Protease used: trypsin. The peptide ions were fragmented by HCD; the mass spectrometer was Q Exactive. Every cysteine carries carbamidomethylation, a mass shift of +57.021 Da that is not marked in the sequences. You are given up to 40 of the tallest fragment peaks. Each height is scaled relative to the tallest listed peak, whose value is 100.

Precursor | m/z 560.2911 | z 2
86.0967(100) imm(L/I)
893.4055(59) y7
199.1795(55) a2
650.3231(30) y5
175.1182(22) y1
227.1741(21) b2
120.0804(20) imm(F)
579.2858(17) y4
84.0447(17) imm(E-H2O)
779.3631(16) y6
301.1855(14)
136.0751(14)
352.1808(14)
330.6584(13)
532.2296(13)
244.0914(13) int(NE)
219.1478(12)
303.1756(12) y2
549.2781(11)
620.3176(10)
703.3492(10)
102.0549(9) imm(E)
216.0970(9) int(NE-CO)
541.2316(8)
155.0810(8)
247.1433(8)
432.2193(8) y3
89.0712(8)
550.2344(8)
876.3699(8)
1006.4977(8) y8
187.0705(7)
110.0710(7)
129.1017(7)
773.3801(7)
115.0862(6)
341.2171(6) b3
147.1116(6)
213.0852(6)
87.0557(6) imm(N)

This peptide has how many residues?
The peptide is 9 residues long.

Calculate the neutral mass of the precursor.
Computed: 1118.568 Da. Method: (m/z − 1.00728) × 2.

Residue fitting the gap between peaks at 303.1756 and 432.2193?
Observed 129.0437, residue mass 129.0426, matched to glutamate (E).

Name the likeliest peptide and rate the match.
  LLNEAFEQR, probability 99%